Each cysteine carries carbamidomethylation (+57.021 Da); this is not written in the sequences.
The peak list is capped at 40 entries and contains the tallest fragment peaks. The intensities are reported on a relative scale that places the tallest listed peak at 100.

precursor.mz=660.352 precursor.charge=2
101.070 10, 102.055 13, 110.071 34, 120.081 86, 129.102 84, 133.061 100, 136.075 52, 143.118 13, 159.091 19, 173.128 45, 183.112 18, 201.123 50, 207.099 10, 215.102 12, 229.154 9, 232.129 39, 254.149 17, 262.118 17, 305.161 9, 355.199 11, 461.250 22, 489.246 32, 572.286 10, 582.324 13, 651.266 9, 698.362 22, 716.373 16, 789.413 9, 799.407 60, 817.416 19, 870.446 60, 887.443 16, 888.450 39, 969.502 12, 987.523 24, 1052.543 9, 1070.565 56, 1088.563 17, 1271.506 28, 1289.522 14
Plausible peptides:
  FGGAGVGGITAVTVN, very high
Mods: none | Formula: C58H94N16O19 | Monoisotopic mass: 1318.6881 Da | Bonds covered: 8 of 14 | Protein: Keratin, type II cytoskeletal 8 (Krt8, P11679) | Precursor neutral mass: 1318.689 Da | Residues the ladder does not order: F1-G3, A4-V6, G7-I9
Labelled peaks: 120.081 [imm. F]; 133.061 [y(1)]; 173.128 [internal VT-CO]; 183.112 [internal VT-H2O]; 201.123 [internal VT]; 215.102 [y(2)-NH3]; 232.129 [y(2)]; 262.118 [b(3)]; 461.250 [a(6)]; 489.246 [b(6)]; 698.362 [b(9)-H2O]; 716.373 [b(9)]; 799.407 [b(10)-H2O]; 817.416 [b(10)]; 870.446 [b(11)-H2O]; 888.450 [b(11)]; 969.502 [b(12)-H2O]; 987.523 [b(12)]; 1070.565 [b(13)-H2O]; 1088.563 [b(13)]

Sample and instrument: Derived from Mus musculus. Conditions of this sample: extract: 80% acetonitrile supernatant, HLB solid phase extraction, reduced and alkylated peptides. A protease was not used on the sample before the peptides were measured. What were the spectra measured on? Q Exactive.